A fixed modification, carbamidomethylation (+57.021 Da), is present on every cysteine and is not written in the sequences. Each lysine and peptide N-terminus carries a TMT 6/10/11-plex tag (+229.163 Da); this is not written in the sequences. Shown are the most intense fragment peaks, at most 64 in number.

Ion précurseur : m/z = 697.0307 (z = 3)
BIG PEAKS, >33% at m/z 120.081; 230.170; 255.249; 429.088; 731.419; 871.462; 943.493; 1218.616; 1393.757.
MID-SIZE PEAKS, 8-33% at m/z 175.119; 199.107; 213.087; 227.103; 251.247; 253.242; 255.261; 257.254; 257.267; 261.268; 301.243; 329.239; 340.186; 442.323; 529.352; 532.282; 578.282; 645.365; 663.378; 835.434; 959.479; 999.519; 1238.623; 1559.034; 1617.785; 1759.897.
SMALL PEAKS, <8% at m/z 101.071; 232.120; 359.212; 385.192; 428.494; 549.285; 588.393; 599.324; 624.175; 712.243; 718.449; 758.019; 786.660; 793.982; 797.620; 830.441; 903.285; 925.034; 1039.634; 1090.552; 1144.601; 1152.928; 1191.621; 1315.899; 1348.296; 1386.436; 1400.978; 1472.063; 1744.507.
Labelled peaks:
* 101.071 = imm(Q)
* 120.081 = imm(F)
* 175.119 = y1
* 199.107 = internal PE-28
* 213.087 = internal DP
* 227.103 = internal PE
* 230.170 = tag ion
* 301.243 = a1
* 329.239 = b1
* 340.186 = internal PEL
* 442.323 = b2
* 529.352 = b3
* 532.282 = y6
* 645.365 = y7
* 731.419 = b5
* 871.462 = y9
* 943.493 = b7
* 999.519 = y10
* 1090.552 = b8
* 1218.616 = b9
Matches: {"VISSDPDFQPELAAAGSR": "99%"}
PTMs: only the fixed ones; Explained intensity: 54%; Backbone bonds with an ion: 10 of 17; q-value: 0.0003

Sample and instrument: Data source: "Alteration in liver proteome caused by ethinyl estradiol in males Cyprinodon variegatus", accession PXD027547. This sample is of Cyprinodon variegatus origin. Sample details: run type: fraction series; material: liver; sex: male; TMT mix: 5 ethinyl estradiol 100 ng/L pools and 5 solvent control (DMSO) pools; time: 7 days exposure. Proteins were subjected to digestion with trypsin. Spectrometer: LTQ Orbitrap Elite.